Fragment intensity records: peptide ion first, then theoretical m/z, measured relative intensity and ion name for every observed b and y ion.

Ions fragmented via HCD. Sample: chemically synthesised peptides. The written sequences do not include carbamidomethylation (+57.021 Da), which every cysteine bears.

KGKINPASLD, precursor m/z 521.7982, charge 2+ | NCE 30
134.045; 16 <y1>
186.124; 4 <b2>
247.129; 75 <y2>
314.219; 6 <b3>
319.703; 3 <b6^2>
334.161; 19 <y3>
355.221; 29 <b7^2>
398.737; 74 <b8^2>
427.303; 12 <b4>
455.279; 64 <b9^2>
502.251; 36 <y5>
541.346; 34 <b5>
616.294; 13 <y6>
638.398; 4 <b6>
709.436; 67 <b7>
729.378; 4 <y7>
796.468; 100 <b8>
857.473; 2 <y8>
909.552; 13 <b9>
914.494; 17 <y9>

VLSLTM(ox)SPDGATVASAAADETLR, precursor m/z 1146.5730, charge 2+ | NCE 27
175.119; 12 <y1>
213.160; 5 <b2>
288.203; 4 <y2>
300.192; 12 <b3>
389.251; 11 <y3>
413.276; 3 <b4>
514.324; 11 <b5>
518.293; 17 <y4>
633.320; 16 <y5>
661.359; 13 <b6>
704.357; 25 <y6>
748.391; 23 <b7>
772.881; 7 <y16^2>
775.394; 29 <y7>
816.397; 6 <y17^2>
845.444; 2 <b8>
846.432; 21 <y8>
889.915; 6 <y18^2>
933.464; 45 <y9>
940.439; 17 <y19^2>
960.471; 6 <b9>
996.981; 8 <y20^2>
1004.501; 64 <y10>
1017.492; 4 <b10>
1040.497; 13 <y21^2>
1088.529; 12 <b11>
1097.039; 2 <y22^2>
1103.569; 20 <y11>
1189.577; 6 <b12>
1204.617; 45 <y12>
1275.654; 8 <y13>
1288.645; 5 <b13>
1332.675; 19 <y14>
1359.682; 5 <b14>
1447.702; 9 <y15>
1517.752; 2 <b16>
1544.755; 100 <y16>
1588.789; 2 <b17>
1631.787; 45 <y17>
1778.823; 12 <y18>
1879.870; 8 <y19>

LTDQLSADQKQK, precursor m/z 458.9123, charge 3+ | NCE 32
147.113; 11 <y1>
215.139; 23 <b2>
266.166; 4 <y4^2>
275.171; 11 <y2>
323.680; 2 <y5^2>
330.166; 1 <b3>
359.198; 4 <y6^2>
402.714; 14 <y7^2>
403.266; 13 <y3>
458.225; 11 <b4>
459.256; 14 <y8^2>
523.285; 13 <y9^2>
531.325; 23 <y4>
580.799; 30 <y10^2>
631.323; 38 <y11^2>
646.352; 22 <y5>
717.389; 32 <y6>
804.421; 100 <y7>
917.505; 42 <y8>
1045.564; 3 <y9>

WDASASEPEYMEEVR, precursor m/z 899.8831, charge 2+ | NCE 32
175.119; 8 <y1>
274.187; 11 <y2>
302.114; 25 <b2>
373.151; 12 <b3>
403.230; 6 <y3>
460.183; 4 <b4>
526.740; 4 <y8^2>
531.220; 2 <b5>
532.273; 4 <y4>
663.313; 7 <y5>
747.294; 1 <b7>
826.376; 12 <y6>
955.419; 4 <y7>
1052.472; 100 <y8>
1181.514; 16 <y9>
1268.546; 36 <y10>
1339.583; 17 <y11>
1426.615; 17 <y12>
1497.653; 11 <y13>
1612.680; 6 <y14>

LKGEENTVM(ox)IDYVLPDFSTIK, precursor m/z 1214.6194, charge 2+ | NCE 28
361.245; 6 <y3>
428.250; 5 <b4>
448.277; 14 <y4>
557.293; 8 <b5>
595.345; 28 <y5>
671.336; 4 <b6>
772.384; 7 <b7>
807.425; 100 <y7>
871.452; 24 <b8>
920.509; 41 <y8>
1018.487; 5 <b9>
1019.577; 7 <y9>
1131.571; 8 <b10>
1182.641; 74 <y10>
1246.598; 15 <b11>
1297.667; 20 <y11>
1410.751; 15 <y12>
1508.730; 6 <b13>
1557.787; 16 <y13>
1621.814; 19 <b14>

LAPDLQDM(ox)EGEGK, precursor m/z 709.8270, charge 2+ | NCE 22
185.128; 3 <b2>
204.134; 1 <y2>
617.766; 100 <y11^2>
653.285; 4 <y12^2>
781.303; 1 <y7>
909.362; 1 <y8>
1234.526; 3 <y11>

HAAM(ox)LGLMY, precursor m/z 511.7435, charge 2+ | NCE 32
182.081; 72 <y1>
209.103; 9 <b2>
214.092; 3 <b4^2>
270.634; 11 <b5^2>
280.140; 6 <b3>
299.144; 33 <b6^2>
313.122; 26 <y2>
355.686; 1 <b7^2>
427.176; 25 <b4>
540.260; 7 <b5>
597.281; 73 <b6>
710.365; 100 <b7>
841.406; 17 <b8>

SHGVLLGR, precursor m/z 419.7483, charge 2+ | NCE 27
175.119; 3 <y1>
225.098; 56 <b2>
232.140; 2 <y2>
282.120; 9 <b3>
345.224; 4 <y3>
376.232; 31 <y7^2>
381.188; 4 <b4>
458.309; 13 <y4>
494.272; 2 <b5>
557.377; 10 <y5>
614.398; 100 <y6>

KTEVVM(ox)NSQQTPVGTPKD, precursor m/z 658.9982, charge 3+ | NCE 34
134.045; 7 <y1>
230.150; 7 <b2>
262.140; 26 <y2>
352.686; 7 <b6^2>
357.195; 26 <y7^2>
359.193; 100 <y3>
407.719; 5 <y8^2>
409.707; 4 <b7^2>
453.223; 17 <b8^2>
458.261; 20 <b4>
460.240; 7 <y4>
517.262; 27 <y5>
535.777; 4 <y10^2>
557.329; 36 <b5>
581.282; 6 <b10^2>
616.330; 8 <y6>
631.806; 4 <b11^2>
704.365; 18 <b6>
713.383; 85 <y7>
814.430; 24 <y8>
818.408; 12 <b7>
905.440; 11 <b8>
942.489; 13 <y9>
1033.498; 10 <b9>
1070.548; 4 <y10>
1161.557; 2 <b10>
1262.604; 2 <b11>

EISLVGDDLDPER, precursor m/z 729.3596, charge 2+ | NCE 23
175.119; 3 <y1>
243.134; 23 <b2>
330.166; 19 <b3>
401.214; 45 <y3>
443.250; 28 <b4>
508.238; 11 <y9^2>
516.241; 13 <y4>
542.318; 29 <b5>
564.780; 5 <y10^2>
599.340; 2 <b6>
608.296; 15 <y11^2>
629.325; 5 <y5>
714.367; 1 <b7>
744.352; 7 <y6>
829.394; 1 <b8>
859.379; 10 <y7>
916.401; 100 <y8>
942.478; 2 <b9>
1015.469; 36 <y9>
1057.505; 3 <b10>
1128.553; 6 <y10>
1215.585; 21 <y11>

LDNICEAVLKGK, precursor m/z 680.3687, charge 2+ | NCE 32
147.113; 7 <y1>
204.134; 36 <y2>
229.118; 28 <b2>
332.229; 31 <y3>
343.161; 72 <b3>
445.313; 33 <y4>
452.750; 6 <y8^2>
456.245; 11 <b4>
509.292; 6 <y9^2>
544.382; 14 <y5>
566.313; 16 <y10^2>
615.419; 22 <y6>
623.827; 14 <y11^2>
744.461; 25 <y7>
745.319; 2 <b6>
816.356; 4 <b7>
904.492; 100 <y8>
915.424; 4 <b8>
1017.576; 16 <y9>
1131.619; 12 <y10>
1213.625; 2 <b11>
1246.646; 8 <y11>

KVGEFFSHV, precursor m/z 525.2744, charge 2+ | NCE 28
118.086; 3 <y1>
228.171; 12 <b2>
255.145; 27 <y2>
342.177; 16 <y3>
414.235; 4 <b4>
466.735; 32 <b8^2>
489.246; 7 <y4>
561.303; 3 <b5>
636.314; 16 <y5>
708.372; 5 <b6>
765.357; 5 <y6>
795.404; 27 <b7>
822.378; 100 <y7>
921.446; 53 <y8>
932.462; 7 <b8>

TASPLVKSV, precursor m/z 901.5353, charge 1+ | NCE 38
173.092; 77 <b2>
205.118; 19 <y2>
260.124; 73 <b3>
333.213; 100 <y3>
357.177; 65 <b4>
432.282; 24 <y4>
470.261; 78 <b5>
642.419; 23 <y6>